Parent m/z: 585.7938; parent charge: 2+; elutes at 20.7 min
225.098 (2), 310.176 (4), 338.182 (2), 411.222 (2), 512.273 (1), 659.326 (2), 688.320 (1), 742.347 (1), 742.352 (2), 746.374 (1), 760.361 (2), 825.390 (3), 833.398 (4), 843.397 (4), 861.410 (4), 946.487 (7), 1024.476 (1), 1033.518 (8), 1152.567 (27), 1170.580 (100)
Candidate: HSISSFTTYK
Match confidence: 99%
Chemical formula: C53H79N13O17
Theoretical neutral mass: 1169.5717 Da
Bonds covered: 8 of 9
Protein: TonB-dependent receptor (CCNA_00028, A0A0H3C5S7)
Location: 672-681
Protein's organism: Caulobacter vibrioides
Observed mass: 1169.573 Da
Residues whose order the peaks leave open: S5-F6
Matched peaks: 310.176 y2; 411.222 y3; 512.273 y4; 746.374 y6; 833.398 y7; 946.487 y8; 1033.518 y9; 225.098 b2; 338.182 b3; 760.361 b7; 861.410 b8; 1024.476 b9; 742.352 b7-18; 843.397 b8-18; 1170.580 precursor

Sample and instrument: The sample was sourced from Caulobacter vibrioides NA1000. Conditions of this sample: strain: NA1000; medium: PYE. enzyme=trypsin. Instrument for these spectra: timsTOF Pro.